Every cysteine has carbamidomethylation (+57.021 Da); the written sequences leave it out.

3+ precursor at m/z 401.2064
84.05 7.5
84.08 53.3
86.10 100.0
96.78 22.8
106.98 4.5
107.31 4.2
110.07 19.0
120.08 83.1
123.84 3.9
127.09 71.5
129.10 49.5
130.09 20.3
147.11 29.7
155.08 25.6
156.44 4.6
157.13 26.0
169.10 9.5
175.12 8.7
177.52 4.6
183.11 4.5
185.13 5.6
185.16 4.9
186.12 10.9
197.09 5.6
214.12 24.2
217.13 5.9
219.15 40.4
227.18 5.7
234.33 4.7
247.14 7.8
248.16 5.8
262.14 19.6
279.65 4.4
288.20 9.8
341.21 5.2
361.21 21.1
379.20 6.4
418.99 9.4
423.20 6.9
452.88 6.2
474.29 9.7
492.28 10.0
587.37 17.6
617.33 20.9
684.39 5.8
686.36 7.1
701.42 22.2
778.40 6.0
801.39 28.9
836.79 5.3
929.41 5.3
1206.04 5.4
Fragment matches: {"immonium L/I": 86.10, "immonium F": 120.08, "a2": 127.09, "immonium K-NH3": 84.08, "y1-H2O": 129.10, "int. FV-CO": 219.15, "y1": 147.11, "y7": 801.39, "b2": 155.08, "y1-NH3": 130.09, "immonium H": 110.07, "y4": 492.28, "int. FV": 247.14, "y6": 686.36, "int. DGHL": 423.20, "y3": 379.20, "y2": 248.16}
Top candidate: GPFVDGHLMTK
Probability: 99%
Not ruled out: none
Modifications: none
Calculated mass: 1200.5961 Da
Error: +1.0 ppm
Bond coverage: 7 of 10
Protein's organism: Bacillus subtilis
Neutral mass: 1200.597 Da
Order not shown by the fragments: G1-P2, F3-V4, G6-H7

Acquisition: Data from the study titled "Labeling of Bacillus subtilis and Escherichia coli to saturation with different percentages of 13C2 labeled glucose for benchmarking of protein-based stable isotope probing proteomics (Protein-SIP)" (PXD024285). Species listed for the study: Escherichia coli and Bacillus subtilis subsp. subtilis 6051-HGW. Sample conditions: strain: ATCC 6051; material: cells; medium: Bacillus minimal medium with glucose; treatment: glucose-2-13C labeling; dose: 0% 13C2 glucose (natural abundance). Enzymatic digestion was performed using trypsin. The mass spectrometer used was Q Exactive Plus, with HCD as the fragmentation method.